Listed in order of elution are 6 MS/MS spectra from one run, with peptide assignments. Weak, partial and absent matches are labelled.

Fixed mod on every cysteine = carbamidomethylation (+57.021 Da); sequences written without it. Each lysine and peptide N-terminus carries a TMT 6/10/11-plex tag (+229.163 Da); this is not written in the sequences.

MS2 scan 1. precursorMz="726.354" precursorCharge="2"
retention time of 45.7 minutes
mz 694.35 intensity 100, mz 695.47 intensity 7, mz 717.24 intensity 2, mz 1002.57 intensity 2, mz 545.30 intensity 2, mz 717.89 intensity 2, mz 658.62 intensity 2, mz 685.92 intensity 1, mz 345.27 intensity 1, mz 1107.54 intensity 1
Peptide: DAELNTEQM(ox)R
Probability correct: 0.90
Competing matches: none
Peaks accounted for:
mz 694.35 intensity 100 = ?, mz 695.47 intensity 7 = ?, mz 717.24 intensity 2 = precursor-H2O²⁺, mz 1002.57 intensity 2 = b7, mz 545.30 intensity 2 = b3, mz 717.89 intensity 2 = ?, mz 658.62 intensity 2 = ?, mz 685.92 intensity 1 = ?, mz 345.27 intensity 1 = b1, mz 1107.54 intensity 1 = y9

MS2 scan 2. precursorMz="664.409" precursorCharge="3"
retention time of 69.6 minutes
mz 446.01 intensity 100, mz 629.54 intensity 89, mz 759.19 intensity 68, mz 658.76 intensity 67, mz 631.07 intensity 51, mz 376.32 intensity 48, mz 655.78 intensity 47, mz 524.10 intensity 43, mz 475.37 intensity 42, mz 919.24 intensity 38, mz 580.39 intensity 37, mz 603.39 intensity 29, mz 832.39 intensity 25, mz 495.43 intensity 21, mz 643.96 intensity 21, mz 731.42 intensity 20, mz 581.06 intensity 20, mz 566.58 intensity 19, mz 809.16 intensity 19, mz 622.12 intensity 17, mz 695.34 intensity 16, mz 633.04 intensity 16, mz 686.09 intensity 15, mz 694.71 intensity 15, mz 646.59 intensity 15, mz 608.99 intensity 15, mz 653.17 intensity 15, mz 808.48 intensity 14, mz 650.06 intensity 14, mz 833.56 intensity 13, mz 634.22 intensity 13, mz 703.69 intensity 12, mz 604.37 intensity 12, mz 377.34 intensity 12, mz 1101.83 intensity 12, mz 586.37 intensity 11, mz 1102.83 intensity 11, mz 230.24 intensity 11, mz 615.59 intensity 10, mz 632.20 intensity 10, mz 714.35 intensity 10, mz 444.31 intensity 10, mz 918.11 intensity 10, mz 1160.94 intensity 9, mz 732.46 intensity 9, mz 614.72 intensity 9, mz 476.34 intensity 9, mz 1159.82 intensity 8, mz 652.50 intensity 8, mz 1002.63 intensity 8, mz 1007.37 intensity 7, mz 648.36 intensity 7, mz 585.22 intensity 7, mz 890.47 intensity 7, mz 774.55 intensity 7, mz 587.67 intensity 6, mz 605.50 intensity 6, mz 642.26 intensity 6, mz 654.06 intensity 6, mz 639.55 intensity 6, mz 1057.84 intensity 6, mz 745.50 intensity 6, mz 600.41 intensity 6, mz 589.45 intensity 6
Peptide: KSTDVGLTQQVK
Probability correct: 0.99
Competing matches: none
Peaks accounted for:
mz 446.01 intensity 100 = b4²⁺, mz 629.54 intensity 89 = ?, mz 759.19 intensity 68 = b10²⁺, mz 658.76 intensity 67 = precursor-H2O³⁺, mz 631.07 intensity 51 = b8²⁺, mz 376.32 intensity 48 = y1, mz 655.78 intensity 47 = ?, mz 524.10 intensity 43 = b6²⁺, mz 475.37 intensity 42 = y2, mz 919.24 intensity 38 = ?, mz 580.39 intensity 37 = b7²⁺, mz 603.39 intensity 29 = y3, mz 832.39 intensity 25 = y5, mz 495.43 intensity 21 = b5²⁺, mz 643.96 intensity 21 = ?, mz 731.42 intensity 20 = y4, mz 581.06 intensity 20 = ?, mz 566.58 intensity 19 = ?, mz 809.16 intensity 19 = ?, mz 622.12 intensity 17 = ?, mz 695.34 intensity 16 = b9²⁺, mz 633.04 intensity 16 = ?, mz 686.09 intensity 15 = b9-H2O²⁺, mz 694.71 intensity 15 = ?, mz 646.59 intensity 15 = ?, mz 608.99 intensity 15 = y9²⁺, mz 653.17 intensity 15 = ?, mz 808.48 intensity 14 = b11²⁺, mz 650.06 intensity 14 = ?, mz 833.56 intensity 13 = y5 isotope, mz 634.22 intensity 13 = ?, mz 703.69 intensity 12 = ?, mz 604.37 intensity 12 = y3 isotope, mz 377.34 intensity 12 = y1 isotope, mz 1101.83 intensity 12 = ?, mz 586.37 intensity 11 = y3-NH3, mz 1102.83 intensity 11 = ?, mz 230.24 intensity 11 = ?, mz 615.59 intensity 10 = ?, mz 632.20 intensity 10 = ?, mz 714.35 intensity 10 = ?, mz 444.31 intensity 10 = ?, mz 918.11 intensity 10 = ?, mz 1160.94 intensity 9 = ?, mz 732.46 intensity 9 = y4 isotope, mz 614.72 intensity 9 = ?, mz 476.34 intensity 9 = y2 isotope, mz 1159.82 intensity 8 = b7, mz 652.50 intensity 8 = ?, mz 1002.63 intensity 8 = y7, mz 1007.37 intensity 7 = ?, mz 648.36 intensity 7 = ?, mz 585.22 intensity 7 = ?, mz 890.47 intensity 7 = b4, mz 774.55 intensity 7 = ?, mz 587.67 intensity 6 = ?, mz 605.50 intensity 6 = ?, mz 642.26 intensity 6 = ?, mz 654.06 intensity 6 = ?, mz 639.55 intensity 6 = ?, mz 1057.84 intensity 6 = ?, mz 745.50 intensity 6 = ?, mz 600.41 intensity 6 = ?, mz 589.45 intensity 6 = ?

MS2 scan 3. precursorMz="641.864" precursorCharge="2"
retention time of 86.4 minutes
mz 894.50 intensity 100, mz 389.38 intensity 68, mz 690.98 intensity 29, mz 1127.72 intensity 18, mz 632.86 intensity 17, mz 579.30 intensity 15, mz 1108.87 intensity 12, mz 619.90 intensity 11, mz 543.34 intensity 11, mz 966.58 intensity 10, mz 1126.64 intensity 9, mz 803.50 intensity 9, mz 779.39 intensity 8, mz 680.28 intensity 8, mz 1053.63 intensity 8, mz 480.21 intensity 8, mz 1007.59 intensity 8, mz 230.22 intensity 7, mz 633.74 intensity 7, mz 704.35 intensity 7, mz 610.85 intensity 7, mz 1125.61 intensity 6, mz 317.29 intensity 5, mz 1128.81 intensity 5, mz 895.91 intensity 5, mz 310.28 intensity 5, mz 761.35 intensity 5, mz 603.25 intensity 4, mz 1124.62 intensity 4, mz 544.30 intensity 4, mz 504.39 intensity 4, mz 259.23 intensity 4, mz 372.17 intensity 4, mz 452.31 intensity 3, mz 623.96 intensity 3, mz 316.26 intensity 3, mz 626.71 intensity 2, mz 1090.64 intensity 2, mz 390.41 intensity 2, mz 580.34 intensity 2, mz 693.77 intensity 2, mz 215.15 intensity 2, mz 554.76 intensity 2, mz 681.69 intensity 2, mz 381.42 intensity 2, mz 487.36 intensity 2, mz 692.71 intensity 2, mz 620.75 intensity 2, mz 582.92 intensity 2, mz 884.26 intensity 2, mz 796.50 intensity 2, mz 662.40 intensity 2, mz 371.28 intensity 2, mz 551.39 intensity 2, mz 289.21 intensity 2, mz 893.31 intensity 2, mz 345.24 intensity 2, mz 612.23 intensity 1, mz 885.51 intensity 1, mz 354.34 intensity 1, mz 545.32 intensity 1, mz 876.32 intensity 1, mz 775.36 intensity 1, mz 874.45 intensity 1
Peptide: SYVTVDLTR
Probability correct: 0.99
Competing matches: none
Peaks accounted for:
mz 894.50 intensity 100 = b6, mz 389.38 intensity 68 = y3, mz 690.98 intensity 29 = ?, mz 1127.72 intensity 18 = ?, mz 632.86 intensity 17 = precursor-H2O²⁺, mz 579.30 intensity 15 = b3, mz 1108.87 intensity 12 = b8, mz 619.90 intensity 11 = ?, mz 543.34 intensity 11 = ?, mz 966.58 intensity 10 = y8, mz 1126.64 intensity 9 = ?, mz 803.50 intensity 9 = y7, mz 779.39 intensity 8 = b5, mz 680.28 intensity 8 = b4, mz 1053.63 intensity 8 = ?, mz 480.21 intensity 8 = b2, mz 1007.59 intensity 8 = b7, mz 230.22 intensity 7 = ?, mz 633.74 intensity 7 = ?, mz 704.35 intensity 7 = y6, mz 610.85 intensity 7 = ?, mz 1125.61 intensity 6 = ?, mz 317.29 intensity 5 = b1, mz 1128.81 intensity 5 = ?, mz 895.91 intensity 5 = ?, mz 310.28 intensity 5 = ?, mz 761.35 intensity 5 = b5-H2O, mz 603.25 intensity 4 = y5, mz 1124.62 intensity 4 = ?, mz 544.30 intensity 4 = ?, mz 504.39 intensity 4 = y4, mz 259.23 intensity 4 = y2-NH3, mz 372.17 intensity 4 = y3-NH3, mz 452.31 intensity 3 = a2, mz 623.96 intensity 3 = ?, mz 316.26 intensity 3 = ?, mz 626.71 intensity 2 = ?, mz 1090.64 intensity 2 = b8-H2O, mz 390.41 intensity 2 = y3 isotope, mz 580.34 intensity 2 = b3 isotope, mz 693.77 intensity 2 = ?, mz 215.15 intensity 2 = ?, mz 554.76 intensity 2 = ?, mz 681.69 intensity 2 = ?, mz 381.42 intensity 2 = ?, mz 487.36 intensity 2 = y4-NH3, mz 692.71 intensity 2 = ?, mz 620.75 intensity 2 = ?, mz 582.92 intensity 2 = ?, mz 884.26 intensity 2 = ?, mz 796.50 intensity 2 = ?, mz 662.40 intensity 2 = ?, mz 371.28 intensity 2 = ?, mz 551.39 intensity 2 = ?, mz 289.21 intensity 2 = ?, mz 893.31 intensity 2 = ?, mz 345.24 intensity 2 = ?, mz 612.23 intensity 1 = ?, mz 885.51 intensity 1 = ?, mz 354.34 intensity 1 = ?, mz 545.32 intensity 1 = ?, mz 876.32 intensity 1 = ?, mz 775.36 intensity 1 = ?, mz 874.45 intensity 1 = ?

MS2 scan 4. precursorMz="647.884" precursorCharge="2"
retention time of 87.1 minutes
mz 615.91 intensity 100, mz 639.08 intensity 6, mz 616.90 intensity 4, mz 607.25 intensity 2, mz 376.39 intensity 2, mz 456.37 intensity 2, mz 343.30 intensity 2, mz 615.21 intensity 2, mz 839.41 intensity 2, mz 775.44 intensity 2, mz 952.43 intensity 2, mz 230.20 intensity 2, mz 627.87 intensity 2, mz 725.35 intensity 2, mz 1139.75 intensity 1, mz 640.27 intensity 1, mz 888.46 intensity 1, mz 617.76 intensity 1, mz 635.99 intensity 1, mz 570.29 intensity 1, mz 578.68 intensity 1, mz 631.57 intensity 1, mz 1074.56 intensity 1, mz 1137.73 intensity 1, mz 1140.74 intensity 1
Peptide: LLNAM(ox)MK
Probability correct: 0.50
Competing matches: LLNAMM(ox)K [0.40]
The site of the modification is ambiguous.
Peaks accounted for, assuming the first:
mz 615.91 intensity 100 = ?, mz 639.08 intensity 6 = precursor-H2O²⁺, mz 616.90 intensity 4 = ?, mz 607.25 intensity 2 = ?, mz 376.39 intensity 2 = y1, mz 456.37 intensity 2 = ?, mz 343.30 intensity 2 = ?, mz 615.21 intensity 2 = ?, mz 839.41 intensity 2 = ?, mz 775.44 intensity 2 = ?, mz 952.43 intensity 2 = ?, mz 230.20 intensity 2 = ?, mz 627.87 intensity 2 = ?, mz 725.35 intensity 2 = ?, mz 1139.75 intensity 1 = ?, mz 640.27 intensity 1 = ?, mz 888.46 intensity 1 = ?, mz 617.76 intensity 1 = ?, mz 635.99 intensity 1 = ?, mz 570.29 intensity 1 = ?, mz 578.68 intensity 1 = ?, mz 631.57 intensity 1 = ?, mz 1074.56 intensity 1 = ?, mz 1137.73 intensity 1 = ?, mz 1140.74 intensity 1 = ?

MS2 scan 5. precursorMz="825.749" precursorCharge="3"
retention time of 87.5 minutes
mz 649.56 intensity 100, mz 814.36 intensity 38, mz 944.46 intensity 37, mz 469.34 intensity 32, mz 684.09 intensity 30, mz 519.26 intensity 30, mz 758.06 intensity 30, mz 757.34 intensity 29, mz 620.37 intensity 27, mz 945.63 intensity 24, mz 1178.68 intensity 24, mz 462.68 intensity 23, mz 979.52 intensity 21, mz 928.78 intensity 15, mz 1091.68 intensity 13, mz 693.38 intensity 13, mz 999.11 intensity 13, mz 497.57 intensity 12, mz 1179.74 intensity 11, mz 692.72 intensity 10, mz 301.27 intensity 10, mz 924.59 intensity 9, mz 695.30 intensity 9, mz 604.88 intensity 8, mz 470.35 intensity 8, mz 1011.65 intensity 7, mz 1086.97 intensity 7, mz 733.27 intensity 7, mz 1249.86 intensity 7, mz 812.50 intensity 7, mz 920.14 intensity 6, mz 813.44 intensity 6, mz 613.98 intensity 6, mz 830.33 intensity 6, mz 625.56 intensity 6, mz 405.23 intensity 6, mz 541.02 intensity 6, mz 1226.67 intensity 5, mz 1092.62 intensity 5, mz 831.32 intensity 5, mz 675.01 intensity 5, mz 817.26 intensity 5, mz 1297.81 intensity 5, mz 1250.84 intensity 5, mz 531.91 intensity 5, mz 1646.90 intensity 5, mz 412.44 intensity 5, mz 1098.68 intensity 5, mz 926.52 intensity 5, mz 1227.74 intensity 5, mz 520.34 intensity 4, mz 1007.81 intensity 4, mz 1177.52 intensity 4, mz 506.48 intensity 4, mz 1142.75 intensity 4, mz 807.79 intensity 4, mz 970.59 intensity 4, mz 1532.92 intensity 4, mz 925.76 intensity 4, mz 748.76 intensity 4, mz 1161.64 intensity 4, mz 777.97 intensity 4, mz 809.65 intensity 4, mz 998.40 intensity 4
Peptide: APAPEQTSSQASFNPITGGTER
Probability correct: 0.99
Competing matches: none
Peaks accounted for:
mz 649.56 intensity 100 = b11²⁺, mz 814.36 intensity 38 = b14-H2O²⁺, mz 944.46 intensity 37 = y9, mz 469.34 intensity 32 = b3, mz 684.09 intensity 30 = b12-H2O²⁺, mz 519.26 intensity 30 = y5, mz 758.06 intensity 30 = ?, mz 757.34 intensity 29 = b13-H2O²⁺, mz 620.37 intensity 27 = y6, mz 945.63 intensity 24 = y9 isotope, mz 1178.68 intensity 24 = y11, mz 462.68 intensity 23 = ?, mz 979.52 intensity 21 = ?, mz 928.78 intensity 15 = b16²⁺, mz 1091.68 intensity 13 = y10, mz 693.38 intensity 13 = ?, mz 999.11 intensity 13 = ?, mz 497.57 intensity 12 = ?, mz 1179.74 intensity 11 = y11 isotope, mz 692.72 intensity 10 = b12²⁺, mz 301.27 intensity 10 = b1, mz 924.59 intensity 9 = b7, mz 695.30 intensity 9 = b5, mz 604.88 intensity 8 = ?, mz 470.35 intensity 8 = b3 isotope, mz 1011.65 intensity 7 = b8, mz 1086.97 intensity 7 = ?, mz 733.27 intensity 7 = ?, mz 1249.86 intensity 7 = ?, mz 812.50 intensity 7 = y8-H2O, mz 920.14 intensity 6 = ?, mz 813.44 intensity 6 = ?, mz 613.98 intensity 6 = ?, mz 830.33 intensity 6 = ?, mz 625.56 intensity 6 = y12²⁺, mz 405.23 intensity 6 = y3, mz 541.02 intensity 6 = ?, mz 1226.67 intensity 5 = b10, mz 1092.62 intensity 5 = y10 isotope, mz 831.32 intensity 5 = ?, mz 675.01 intensity 5 = ?, mz 817.26 intensity 5 = ?, mz 1297.81 intensity 5 = b11, mz 1250.84 intensity 5 = ?, mz 531.91 intensity 5 = ?, mz 1646.90 intensity 5 = ?, mz 412.44 intensity 5 = ?, mz 1098.68 intensity 5 = b9, mz 926.52 intensity 5 = y9-H2O, mz 1227.74 intensity 5 = b10 isotope, mz 520.34 intensity 4 = y5 isotope, mz 1007.81 intensity 4 = b18²⁺, mz 1177.52 intensity 4 = ?, mz 506.48 intensity 4 = ?, mz 1142.75 intensity 4 = ?, mz 807.79 intensity 4 = ?, mz 970.59 intensity 4 = ?, mz 1532.92 intensity 4 = ?, mz 925.76 intensity 4 = b7 isotope, mz 748.76 intensity 4 = ?, mz 1161.64 intensity 4 = y11-NH3, mz 777.97 intensity 4 = ?, mz 809.65 intensity 4 = ?, mz 998.40 intensity 4 = ?

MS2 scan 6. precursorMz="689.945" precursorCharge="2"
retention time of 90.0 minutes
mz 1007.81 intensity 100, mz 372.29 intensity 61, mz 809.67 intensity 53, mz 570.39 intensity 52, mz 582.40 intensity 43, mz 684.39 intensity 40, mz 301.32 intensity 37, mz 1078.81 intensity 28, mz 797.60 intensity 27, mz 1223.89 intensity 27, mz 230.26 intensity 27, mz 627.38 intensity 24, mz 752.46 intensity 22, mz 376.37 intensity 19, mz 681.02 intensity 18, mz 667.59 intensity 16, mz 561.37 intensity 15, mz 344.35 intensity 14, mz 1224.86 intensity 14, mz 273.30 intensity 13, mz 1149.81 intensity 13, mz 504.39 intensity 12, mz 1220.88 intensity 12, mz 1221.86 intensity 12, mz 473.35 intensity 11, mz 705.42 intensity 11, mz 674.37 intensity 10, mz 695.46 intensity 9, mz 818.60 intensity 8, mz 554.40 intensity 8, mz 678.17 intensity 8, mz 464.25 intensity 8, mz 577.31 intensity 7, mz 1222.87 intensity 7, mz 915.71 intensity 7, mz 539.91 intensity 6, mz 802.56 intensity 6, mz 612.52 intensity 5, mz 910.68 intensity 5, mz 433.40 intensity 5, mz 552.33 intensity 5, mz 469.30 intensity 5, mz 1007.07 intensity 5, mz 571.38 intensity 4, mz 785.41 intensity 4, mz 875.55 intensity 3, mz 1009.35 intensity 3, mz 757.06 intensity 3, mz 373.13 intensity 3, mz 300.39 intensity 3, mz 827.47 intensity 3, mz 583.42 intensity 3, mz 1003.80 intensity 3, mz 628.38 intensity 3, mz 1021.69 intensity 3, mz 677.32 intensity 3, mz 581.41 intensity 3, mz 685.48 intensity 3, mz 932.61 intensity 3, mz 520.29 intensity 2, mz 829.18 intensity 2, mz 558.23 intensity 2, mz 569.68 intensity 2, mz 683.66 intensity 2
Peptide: AAPLLGGPPK
Probability correct: 0.99
Competing matches: none
Peaks accounted for:
mz 1007.81 intensity 100 = y8, mz 372.29 intensity 61 = b2, mz 809.67 intensity 53 = b7, mz 570.39 intensity 52 = y3, mz 582.40 intensity 43 = b4, mz 684.39 intensity 40 = y5, mz 301.32 intensity 37 = b1, mz 1078.81 intensity 28 = y9, mz 797.60 intensity 27 = y6, mz 1223.89 intensity 27 = ?, mz 230.26 intensity 27 = ?, mz 627.38 intensity 24 = y4, mz 752.46 intensity 22 = b6, mz 376.37 intensity 19 = y1, mz 681.02 intensity 18 = precursor-H2O²⁺, mz 667.59 intensity 16 = a5 or y5-NH3, mz 561.37 intensity 15 = ?, mz 344.35 intensity 14 = a2, mz 1224.86 intensity 14 = ?, mz 273.30 intensity 13 = a1, mz 1149.81 intensity 13 = ?, mz 504.39 intensity 12 = y8²⁺, mz 1220.88 intensity 12 = ?, mz 1221.86 intensity 12 = ?, mz 473.35 intensity 11 = y2, mz 705.42 intensity 11 = ?, mz 674.37 intensity 10 = ?, mz 695.46 intensity 9 = b5, mz 818.60 intensity 8 = ?, mz 554.40 intensity 8 = a4, mz 678.17 intensity 8 = ?, mz 464.25 intensity 8 = ?, mz 577.31 intensity 7 = ?, mz 1222.87 intensity 7 = ?, mz 915.71 intensity 7 = ?, mz 539.91 intensity 6 = y9²⁺, mz 802.56 intensity 6 = ?, mz 612.52 intensity 5 = ?, mz 910.68 intensity 5 = y7, mz 433.40 intensity 5 = ?, mz 552.33 intensity 5 = y3-H2O, mz 469.30 intensity 5 = b3, mz 1007.07 intensity 5 = ?, mz 571.38 intensity 4 = y3 isotope, mz 785.41 intensity 4 = ?, mz 875.55 intensity 3 = ?, mz 1009.35 intensity 3 = ?, mz 757.06 intensity 3 = ?, mz 373.13 intensity 3 = b2 isotope, mz 300.39 intensity 3 = ?, mz 827.47 intensity 3 = ?, mz 583.42 intensity 3 = b4 isotope, mz 1003.80 intensity 3 = b9, mz 628.38 intensity 3 = y4 isotope, mz 1021.69 intensity 3 = ?, mz 677.32 intensity 3 = ?, mz 581.41 intensity 3 = ?, mz 685.48 intensity 3 = y5 isotope, mz 932.61 intensity 3 = ?, mz 520.29 intensity 2 = ?, mz 829.18 intensity 2 = ?, mz 558.23 intensity 2 = ?, mz 569.68 intensity 2 = ?, mz 683.66 intensity 2 = ?

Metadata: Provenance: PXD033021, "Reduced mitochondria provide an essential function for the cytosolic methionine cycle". Organism(s): Paratrimastix pyriformis. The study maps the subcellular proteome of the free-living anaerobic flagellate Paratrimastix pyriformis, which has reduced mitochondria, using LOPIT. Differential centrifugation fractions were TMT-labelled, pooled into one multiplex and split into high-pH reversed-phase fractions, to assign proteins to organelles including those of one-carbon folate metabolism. The sample: material: cells; tmt channels: differential centrifugation subcellular fractions (LOPIT). Digested with trypsin. MS instrument: Orbitrap Fusion | fragmentation: CID. Fragment m/z values are accurate only to about 0.5.